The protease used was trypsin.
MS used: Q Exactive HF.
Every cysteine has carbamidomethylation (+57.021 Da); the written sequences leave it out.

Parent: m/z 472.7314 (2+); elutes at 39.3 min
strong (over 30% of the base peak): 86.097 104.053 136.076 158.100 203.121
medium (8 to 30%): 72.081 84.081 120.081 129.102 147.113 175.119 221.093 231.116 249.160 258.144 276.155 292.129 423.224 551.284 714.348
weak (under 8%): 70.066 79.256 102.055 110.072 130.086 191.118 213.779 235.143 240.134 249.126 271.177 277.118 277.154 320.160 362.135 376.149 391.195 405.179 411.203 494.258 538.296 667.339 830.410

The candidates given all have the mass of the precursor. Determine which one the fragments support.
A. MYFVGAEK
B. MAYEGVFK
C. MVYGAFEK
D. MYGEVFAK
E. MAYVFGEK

The peptide is MVYGAFEK (C). b and y ions with a match: 2 for A, 1 for B, 7 for C, 1 for D and 2 for E.

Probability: 99%
Fragment assignments: 72.081: imm(V), 84.081: imm(K-NH3), 102.055: imm(E), 104.053: imm(M), 120.081: imm(F), 129.102: y1-H2O, 130.086: y1-NH3, 136.076: imm(Y), 147.113: y1, 203.121: a2, 221.093: internal YG, 231.116: b2, 249.126: internal FE-CO, 258.144: y2-H2O, 276.155: y2, 277.118: internal FE, 292.129: internal YGA, 320.160: internal VYG, 391.195: internal VYGA, 405.179: internal GAFE, 423.224: y3, 494.258: y4, 551.284: y5, 714.348: y6